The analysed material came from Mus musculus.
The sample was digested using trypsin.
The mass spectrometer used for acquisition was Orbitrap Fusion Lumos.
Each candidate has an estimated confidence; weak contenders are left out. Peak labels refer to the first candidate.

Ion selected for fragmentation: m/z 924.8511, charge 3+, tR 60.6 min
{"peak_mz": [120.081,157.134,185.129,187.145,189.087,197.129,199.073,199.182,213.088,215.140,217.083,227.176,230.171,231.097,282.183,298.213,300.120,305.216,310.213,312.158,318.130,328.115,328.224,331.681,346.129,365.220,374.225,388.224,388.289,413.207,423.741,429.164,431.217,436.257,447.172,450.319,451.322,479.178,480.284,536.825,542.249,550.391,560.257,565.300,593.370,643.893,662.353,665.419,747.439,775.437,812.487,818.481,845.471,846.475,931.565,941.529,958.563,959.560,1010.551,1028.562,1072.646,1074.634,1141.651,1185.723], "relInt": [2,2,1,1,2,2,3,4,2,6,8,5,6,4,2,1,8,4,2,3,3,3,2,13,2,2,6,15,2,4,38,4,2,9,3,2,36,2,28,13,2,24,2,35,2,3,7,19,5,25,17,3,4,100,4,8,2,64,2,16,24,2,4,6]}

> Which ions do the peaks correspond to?
y(1) 451.322
y(2) 550.391
y(3) 665.419
y(4) 812.487
y(5) 941.529
y(6) 1028.562
y(7) 1141.651
b(1) 436.257
b(2) 565.300
b(3) 662.353
b(4) 775.437
b(5) 846.475
b(6) 959.560
b(7) 1072.646
b(8) 1185.723
y(6)-H2O 1010.551
a(4) 747.439
a(5) 818.481
a(6) 931.565
internal IA-CO 157.134
internal IA 185.129
internal IT-CO 187.145
internal TD-CO 189.087
internal IT-H2O 197.129
internal TD-H2O 199.073
internal II-CO 199.182
internal TE-H2O 213.088
internal IT 215.140
internal TD 217.083
internal II 227.176
internal TE 231.097
internal PIA 282.183
internal IAI 298.213
internal TDT-H2O 300.120
internal IIT-H2O 310.213
internal TDT 318.130
internal DTE-H2O 328.115
internal IIT 328.224
internal DTE 346.129
internal ITDT 431.217
internal TDTE 447.172
internal SEFD 479.178
F immonium 120.081
tag ion 305.216

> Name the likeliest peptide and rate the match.
[TMTpro]-MEPIAIIITDTEISEFDVK[TMTpro]
Estimated confidence: 99%

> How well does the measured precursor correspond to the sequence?
The calculated m/z equals 924.8461; accordingly, the error equals +5.4 ppm.

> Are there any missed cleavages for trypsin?
Count: 0.

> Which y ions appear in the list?
y1, y2, y3, y4, y5, y6 and y7.